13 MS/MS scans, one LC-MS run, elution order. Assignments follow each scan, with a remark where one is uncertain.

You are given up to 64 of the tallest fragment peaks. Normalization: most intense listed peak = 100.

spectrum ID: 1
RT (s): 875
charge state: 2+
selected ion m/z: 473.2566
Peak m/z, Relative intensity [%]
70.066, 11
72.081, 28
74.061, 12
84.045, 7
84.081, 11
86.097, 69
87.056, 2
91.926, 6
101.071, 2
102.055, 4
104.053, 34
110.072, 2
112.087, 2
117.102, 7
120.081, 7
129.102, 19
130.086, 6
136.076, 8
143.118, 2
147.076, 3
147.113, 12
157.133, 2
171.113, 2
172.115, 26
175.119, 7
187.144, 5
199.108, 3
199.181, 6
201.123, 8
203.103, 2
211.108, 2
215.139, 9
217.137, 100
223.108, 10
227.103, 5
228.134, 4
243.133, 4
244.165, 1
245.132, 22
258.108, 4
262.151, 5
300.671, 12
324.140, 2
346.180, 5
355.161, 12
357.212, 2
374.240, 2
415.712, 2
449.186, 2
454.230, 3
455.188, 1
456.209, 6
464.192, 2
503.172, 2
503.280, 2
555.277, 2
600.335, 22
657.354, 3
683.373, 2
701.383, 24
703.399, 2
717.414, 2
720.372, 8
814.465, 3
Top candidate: MITPEQVK
Assignment confidence: 95%
Runners-up: none
Monoisotopic mass: 944.5001 Da | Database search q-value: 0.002 | Protein match: Elongation factor Ts (tsf, F4LU71) | Location: 1-8 | Species: Tepidanaerobacter acetatoxydans
Peak assignments:
* 147.113 = y1
* 374.240 = y3
* 503.280 = y4
* 600.335 = y5
* 300.671 = y5^2
* 701.383 = y6
* 814.465 = y7
* 245.132 = b2
* 346.180 = b3
* 129.102 = y1-H2O
* 130.086 = y1-NH3
* 357.212 = y3-NH3
* 683.373 = y6-H2O
* 217.137 = a2
* 171.113 = int. TP-CO
* 187.144 = int. IT-CO
* 199.108 = int. TP
* 215.139 = int. IT
* 227.103 = int. PE
* 228.134 = int. QV
* 258.108 = int. EQ
* 355.161 = int. PEQ
* 454.230 = int. PEQV
* 456.209 = int. TPEQ
* 70.066 = imm P
* 72.081 = imm V
* 74.061 = imm T
* 84.045 = imm E-H2O
* 84.081 = imm K-NH3
* 86.097 = imm L/I
* 101.071 = imm Q
* 102.055 = imm E
* 104.053 = imm M

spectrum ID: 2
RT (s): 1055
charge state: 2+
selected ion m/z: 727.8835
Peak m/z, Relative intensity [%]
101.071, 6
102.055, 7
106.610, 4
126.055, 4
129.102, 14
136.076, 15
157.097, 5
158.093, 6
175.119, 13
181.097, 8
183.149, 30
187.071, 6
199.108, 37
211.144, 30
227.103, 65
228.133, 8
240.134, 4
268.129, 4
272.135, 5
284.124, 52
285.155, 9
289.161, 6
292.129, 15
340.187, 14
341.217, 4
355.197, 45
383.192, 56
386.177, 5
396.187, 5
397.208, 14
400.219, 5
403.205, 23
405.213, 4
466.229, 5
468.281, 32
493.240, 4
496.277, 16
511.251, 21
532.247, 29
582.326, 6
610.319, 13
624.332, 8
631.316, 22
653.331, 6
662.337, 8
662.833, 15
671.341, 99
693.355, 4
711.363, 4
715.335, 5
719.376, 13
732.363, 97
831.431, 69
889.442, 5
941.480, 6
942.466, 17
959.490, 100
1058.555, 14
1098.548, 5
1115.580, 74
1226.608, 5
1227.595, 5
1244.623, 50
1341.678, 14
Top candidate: unassigned

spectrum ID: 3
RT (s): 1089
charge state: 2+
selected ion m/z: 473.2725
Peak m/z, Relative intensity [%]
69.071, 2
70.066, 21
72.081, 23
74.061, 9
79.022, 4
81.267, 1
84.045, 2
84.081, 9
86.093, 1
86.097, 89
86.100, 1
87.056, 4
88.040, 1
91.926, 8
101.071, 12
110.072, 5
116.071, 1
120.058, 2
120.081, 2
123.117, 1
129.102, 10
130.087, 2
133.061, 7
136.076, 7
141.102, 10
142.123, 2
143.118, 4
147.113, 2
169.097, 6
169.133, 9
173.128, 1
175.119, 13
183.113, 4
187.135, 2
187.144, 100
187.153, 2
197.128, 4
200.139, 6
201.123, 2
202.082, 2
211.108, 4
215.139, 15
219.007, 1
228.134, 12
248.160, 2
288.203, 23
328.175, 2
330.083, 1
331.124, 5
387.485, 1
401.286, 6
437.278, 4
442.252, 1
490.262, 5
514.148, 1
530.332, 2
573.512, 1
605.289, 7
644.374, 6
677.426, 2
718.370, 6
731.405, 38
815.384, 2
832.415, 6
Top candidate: TLSNEILR
Assignment confidence: 95%
Runners-up: none
Monoisotopic mass: 944.5291 Da | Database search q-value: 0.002 | Protein match: Small ribosomal subunit protein uS13 (rpsM, A3DJJ8) | Location: 28-35 | Species: Acetivibrio thermocellus
Peak assignments:
* 175.119 = y1
* 288.203 = y2
* 401.286 = y3
* 530.332 = y4
* 644.374 = y5
* 731.405 = y6
* 215.139 = b2
* 197.128 = b2-H2O
* 74.061 = a1
* 187.144 = a2
* 173.128 = int. LS-CO
* 183.113 = int. LS-H2O
* 201.123 = int. LS
* 202.082 = int. SN
* 331.124 = int. SNE
* 84.045 = imm E-H2O
* 86.097 = imm L/I
* 87.056 = imm N

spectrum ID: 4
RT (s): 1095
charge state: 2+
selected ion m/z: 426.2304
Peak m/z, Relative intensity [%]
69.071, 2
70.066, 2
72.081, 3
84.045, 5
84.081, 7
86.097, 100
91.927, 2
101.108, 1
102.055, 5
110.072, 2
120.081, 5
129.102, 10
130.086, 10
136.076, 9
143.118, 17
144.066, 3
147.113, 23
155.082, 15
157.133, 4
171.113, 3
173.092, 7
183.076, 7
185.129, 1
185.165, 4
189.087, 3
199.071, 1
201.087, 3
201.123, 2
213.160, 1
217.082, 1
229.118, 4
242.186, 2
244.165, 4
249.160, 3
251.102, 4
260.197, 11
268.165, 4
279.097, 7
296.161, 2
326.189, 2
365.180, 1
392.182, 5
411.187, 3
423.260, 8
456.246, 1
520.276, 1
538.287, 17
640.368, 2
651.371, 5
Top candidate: EAIDYLK
Assignment confidence: 90%
Runners-up: none
Monoisotopic mass: 850.4436 Da | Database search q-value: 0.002 | Protein match: PTS system IIB component (COPRO5265_1499, B5Y677) | Location: 62-68 | Species: Coprothermobacter proteolyticus
Peak assignments:
* 147.113 = y1
* 260.197 = y2
* 423.260 = y3
* 538.287 = y4
* 651.371 = y5
* 326.189 = y5^2
* 201.087 = b2
* 129.102 = y1-H2O
* 130.086 = y1-NH3
* 242.186 = y2-H2O
* 520.276 = y4-H2O
* 183.076 = b2-H2O
* 296.161 = b3-H2O
* 411.187 = b4-H2O
* 102.055 = a1
* 173.092 = a2
* 157.133 = int. AI-CO
* 185.129 = int. AI
* 201.123 = int. ID-CO
* 229.118 = int. ID
* 251.102 = int. DY-CO
* 279.097 = int. DY
* 392.182 = int. IDY
* 84.045 = imm E-H2O
* 84.081 = imm K-NH3
* 86.097 = imm L/I
* 101.108 = imm K
* 136.076 = imm Y

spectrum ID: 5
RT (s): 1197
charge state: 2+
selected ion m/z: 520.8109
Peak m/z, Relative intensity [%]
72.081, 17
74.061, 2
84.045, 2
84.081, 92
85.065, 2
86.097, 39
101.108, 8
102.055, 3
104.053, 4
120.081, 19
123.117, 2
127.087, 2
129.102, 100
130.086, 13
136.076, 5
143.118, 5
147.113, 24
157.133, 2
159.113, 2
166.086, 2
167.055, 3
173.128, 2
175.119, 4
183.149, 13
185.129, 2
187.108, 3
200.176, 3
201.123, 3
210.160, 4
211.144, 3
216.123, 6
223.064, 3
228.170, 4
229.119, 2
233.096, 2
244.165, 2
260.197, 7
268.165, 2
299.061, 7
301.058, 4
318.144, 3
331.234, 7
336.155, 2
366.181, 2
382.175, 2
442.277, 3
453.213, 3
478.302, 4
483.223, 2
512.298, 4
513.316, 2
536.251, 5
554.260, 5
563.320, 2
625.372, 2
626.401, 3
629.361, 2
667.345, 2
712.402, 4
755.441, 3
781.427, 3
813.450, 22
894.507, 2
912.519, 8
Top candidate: YATFVKAIK
Assignment confidence: 70%
Runners-up: none
Peak assignments:
* 147.113 = y1
* 260.197 = y2
* 331.234 = y3
* 336.155 = b3
* 483.223 = b4
* 781.427 = b7
* 894.507 = b8
* 129.102 = y1-H2O
* 130.086 = y1-NH3
* 318.144 = b3-H2O
* 512.298 = parent-NH3^2
* 72.081 = imm V
* 74.061 = imm T
* 84.081 = imm K-NH3
* 86.097 = imm L/I
* 101.108 = imm K
* 120.081 = imm F
* 136.076 = imm Y

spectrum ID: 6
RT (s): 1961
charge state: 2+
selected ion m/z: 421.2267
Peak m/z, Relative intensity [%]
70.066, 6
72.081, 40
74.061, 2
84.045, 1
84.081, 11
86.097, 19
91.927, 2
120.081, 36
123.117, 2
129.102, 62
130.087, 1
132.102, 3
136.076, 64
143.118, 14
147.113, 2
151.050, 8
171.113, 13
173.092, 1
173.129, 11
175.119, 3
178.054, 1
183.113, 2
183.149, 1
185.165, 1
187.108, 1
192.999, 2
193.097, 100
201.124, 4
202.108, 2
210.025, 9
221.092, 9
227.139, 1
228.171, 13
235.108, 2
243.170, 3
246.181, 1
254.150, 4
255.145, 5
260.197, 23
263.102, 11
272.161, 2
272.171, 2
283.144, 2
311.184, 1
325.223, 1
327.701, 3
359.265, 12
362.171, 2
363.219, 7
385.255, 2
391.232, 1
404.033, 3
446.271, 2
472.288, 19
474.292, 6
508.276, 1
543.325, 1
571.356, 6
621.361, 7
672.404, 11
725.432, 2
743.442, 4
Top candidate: GYFDVKL
Assignment confidence: 70%
Runners-up: none
Peak assignments:
* 132.102 = y1
* 260.197 = y2
* 359.265 = y3
* 474.292 = y4
* 621.361 = y5
* 311.184 = y5^2
* 221.092 = b2
* 243.170 = y2-NH3
* 193.097 = a2
* 228.171 = int. VK
* 235.108 = int. FD-CO
* 263.102 = int. FD
* 362.171 = int. FDV
* 72.081 = imm V
* 84.081 = imm K-NH3
* 86.097 = imm L/I
* 120.081 = imm F
* 136.076 = imm Y

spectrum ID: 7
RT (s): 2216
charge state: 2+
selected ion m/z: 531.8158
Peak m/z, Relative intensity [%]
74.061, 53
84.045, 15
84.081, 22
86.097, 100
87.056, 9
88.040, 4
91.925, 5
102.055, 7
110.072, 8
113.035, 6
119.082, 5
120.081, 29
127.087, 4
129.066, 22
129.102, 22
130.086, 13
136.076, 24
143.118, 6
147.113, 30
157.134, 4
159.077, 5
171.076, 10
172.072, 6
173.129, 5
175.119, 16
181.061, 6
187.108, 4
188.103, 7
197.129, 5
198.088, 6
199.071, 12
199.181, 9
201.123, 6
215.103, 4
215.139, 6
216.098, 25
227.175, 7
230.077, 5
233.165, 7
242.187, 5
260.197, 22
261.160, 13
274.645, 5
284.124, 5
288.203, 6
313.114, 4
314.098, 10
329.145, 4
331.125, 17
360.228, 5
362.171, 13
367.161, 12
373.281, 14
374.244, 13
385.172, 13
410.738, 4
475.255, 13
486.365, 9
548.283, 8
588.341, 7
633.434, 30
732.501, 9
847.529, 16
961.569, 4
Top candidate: TGDRFLLIK
Assignment confidence: 90%
Runners-up: none
Monoisotopic mass: 1061.6233 Da | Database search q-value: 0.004 | Protein match: TPR repeat-containing protein (Cst_c15700, L7VQ54) | Location: 2-10 | Species: Thermoclostridium stercorarium
Peak assignments:
* 147.113 = y1
* 260.197 = y2
* 373.281 = y3
* 486.365 = y4
* 633.434 = y5
* 159.077 = b2
* 129.102 = y1-H2O
* 130.086 = y1-NH3
* 242.187 = y2-H2O
* 74.061 = a1
* 374.244 = int. FLL
* 84.081 = imm K-NH3
* 86.097 = imm L/I
* 88.040 = imm D
* 120.081 = imm F

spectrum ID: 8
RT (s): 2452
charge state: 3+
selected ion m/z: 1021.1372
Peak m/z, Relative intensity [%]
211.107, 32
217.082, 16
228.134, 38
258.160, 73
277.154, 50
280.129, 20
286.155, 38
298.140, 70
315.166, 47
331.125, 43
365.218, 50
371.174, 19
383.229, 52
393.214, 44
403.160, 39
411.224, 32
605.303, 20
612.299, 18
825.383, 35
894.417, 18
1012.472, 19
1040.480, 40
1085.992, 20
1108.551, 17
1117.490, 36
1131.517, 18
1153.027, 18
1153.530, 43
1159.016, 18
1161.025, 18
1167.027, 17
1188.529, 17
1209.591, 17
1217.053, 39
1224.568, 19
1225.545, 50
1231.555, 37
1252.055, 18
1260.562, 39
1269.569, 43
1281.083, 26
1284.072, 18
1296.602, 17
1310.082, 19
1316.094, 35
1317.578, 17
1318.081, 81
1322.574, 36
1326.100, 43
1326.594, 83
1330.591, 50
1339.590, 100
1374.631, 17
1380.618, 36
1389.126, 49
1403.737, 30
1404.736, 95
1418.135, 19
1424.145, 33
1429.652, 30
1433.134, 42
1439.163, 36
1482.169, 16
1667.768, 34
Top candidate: none found

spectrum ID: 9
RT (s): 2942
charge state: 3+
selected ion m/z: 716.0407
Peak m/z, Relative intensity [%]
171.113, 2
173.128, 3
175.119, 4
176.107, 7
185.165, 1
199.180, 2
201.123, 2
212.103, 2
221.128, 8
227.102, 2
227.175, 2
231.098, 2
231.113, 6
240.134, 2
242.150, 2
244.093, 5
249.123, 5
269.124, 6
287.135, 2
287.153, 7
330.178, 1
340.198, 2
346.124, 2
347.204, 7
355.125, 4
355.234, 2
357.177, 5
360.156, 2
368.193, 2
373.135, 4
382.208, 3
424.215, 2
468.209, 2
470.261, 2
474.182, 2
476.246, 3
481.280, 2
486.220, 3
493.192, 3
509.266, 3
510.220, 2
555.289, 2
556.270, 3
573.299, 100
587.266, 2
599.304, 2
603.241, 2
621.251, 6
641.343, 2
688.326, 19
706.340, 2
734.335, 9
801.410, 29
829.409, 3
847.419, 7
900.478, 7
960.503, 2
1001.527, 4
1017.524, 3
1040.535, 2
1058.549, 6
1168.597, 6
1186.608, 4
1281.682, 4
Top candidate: unidentified

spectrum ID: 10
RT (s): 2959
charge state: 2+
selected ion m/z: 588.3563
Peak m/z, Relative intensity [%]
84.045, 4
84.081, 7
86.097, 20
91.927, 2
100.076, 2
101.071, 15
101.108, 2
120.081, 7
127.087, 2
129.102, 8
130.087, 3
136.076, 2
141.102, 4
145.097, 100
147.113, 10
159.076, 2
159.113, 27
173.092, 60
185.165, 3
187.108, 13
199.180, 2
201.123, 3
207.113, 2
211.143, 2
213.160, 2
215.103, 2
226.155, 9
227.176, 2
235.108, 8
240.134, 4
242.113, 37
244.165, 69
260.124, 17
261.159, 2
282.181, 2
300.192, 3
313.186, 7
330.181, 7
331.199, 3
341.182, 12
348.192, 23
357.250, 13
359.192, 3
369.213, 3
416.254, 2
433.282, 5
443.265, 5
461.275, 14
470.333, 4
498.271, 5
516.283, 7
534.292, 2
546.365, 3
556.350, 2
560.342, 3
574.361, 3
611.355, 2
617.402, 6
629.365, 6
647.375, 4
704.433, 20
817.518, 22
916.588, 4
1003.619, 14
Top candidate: not identified

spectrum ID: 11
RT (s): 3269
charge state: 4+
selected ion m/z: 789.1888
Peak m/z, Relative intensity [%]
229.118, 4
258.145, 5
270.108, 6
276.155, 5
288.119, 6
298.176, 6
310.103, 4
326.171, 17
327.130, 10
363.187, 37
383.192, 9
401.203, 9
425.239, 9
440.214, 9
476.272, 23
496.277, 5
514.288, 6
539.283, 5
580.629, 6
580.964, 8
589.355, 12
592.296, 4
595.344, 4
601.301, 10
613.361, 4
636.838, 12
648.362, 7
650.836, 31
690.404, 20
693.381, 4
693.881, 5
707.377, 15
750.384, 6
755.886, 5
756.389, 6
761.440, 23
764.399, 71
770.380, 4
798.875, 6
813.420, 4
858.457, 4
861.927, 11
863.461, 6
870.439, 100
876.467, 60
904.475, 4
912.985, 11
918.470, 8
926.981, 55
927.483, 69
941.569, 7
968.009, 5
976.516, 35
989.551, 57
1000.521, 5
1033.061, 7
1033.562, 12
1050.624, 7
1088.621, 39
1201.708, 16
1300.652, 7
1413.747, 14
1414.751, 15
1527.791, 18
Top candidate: unassigned

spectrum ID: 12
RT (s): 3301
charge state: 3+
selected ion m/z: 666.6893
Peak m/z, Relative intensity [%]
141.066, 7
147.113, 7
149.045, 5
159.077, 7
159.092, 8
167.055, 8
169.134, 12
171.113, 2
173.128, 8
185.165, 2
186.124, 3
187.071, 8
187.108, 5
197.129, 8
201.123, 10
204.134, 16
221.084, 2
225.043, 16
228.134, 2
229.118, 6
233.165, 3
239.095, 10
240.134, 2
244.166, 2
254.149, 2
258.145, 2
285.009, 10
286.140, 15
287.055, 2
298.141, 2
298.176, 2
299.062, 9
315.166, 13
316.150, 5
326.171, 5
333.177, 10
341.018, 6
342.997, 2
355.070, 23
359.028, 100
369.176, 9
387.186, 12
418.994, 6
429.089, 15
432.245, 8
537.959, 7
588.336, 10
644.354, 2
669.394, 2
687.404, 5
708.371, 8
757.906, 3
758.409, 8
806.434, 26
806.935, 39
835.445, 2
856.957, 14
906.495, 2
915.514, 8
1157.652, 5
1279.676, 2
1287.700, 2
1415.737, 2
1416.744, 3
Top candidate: no reliable match

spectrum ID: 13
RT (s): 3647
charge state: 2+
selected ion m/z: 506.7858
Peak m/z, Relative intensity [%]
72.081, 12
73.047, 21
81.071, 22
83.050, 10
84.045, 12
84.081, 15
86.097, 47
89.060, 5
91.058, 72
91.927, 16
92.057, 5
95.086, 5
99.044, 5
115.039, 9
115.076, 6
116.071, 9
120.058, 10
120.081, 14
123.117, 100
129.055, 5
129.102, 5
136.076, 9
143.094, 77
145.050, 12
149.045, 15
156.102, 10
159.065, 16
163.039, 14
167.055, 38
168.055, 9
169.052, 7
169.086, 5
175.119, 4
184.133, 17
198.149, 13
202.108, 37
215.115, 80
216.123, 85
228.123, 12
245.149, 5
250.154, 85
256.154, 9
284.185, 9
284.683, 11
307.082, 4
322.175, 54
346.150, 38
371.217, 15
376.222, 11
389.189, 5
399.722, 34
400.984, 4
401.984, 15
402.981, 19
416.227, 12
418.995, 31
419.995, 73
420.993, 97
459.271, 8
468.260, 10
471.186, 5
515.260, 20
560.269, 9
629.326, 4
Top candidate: not identified

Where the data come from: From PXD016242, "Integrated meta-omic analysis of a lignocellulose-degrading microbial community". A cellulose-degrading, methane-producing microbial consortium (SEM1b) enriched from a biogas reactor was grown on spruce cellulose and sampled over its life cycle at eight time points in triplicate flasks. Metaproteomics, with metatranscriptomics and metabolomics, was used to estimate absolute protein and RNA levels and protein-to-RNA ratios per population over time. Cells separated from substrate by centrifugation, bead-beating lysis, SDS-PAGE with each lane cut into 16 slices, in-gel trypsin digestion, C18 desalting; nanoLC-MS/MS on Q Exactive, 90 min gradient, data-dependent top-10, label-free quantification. The enzyme used for digestion was trypsin. Recorded with HCD fragmentation (instrument: Q Exactive).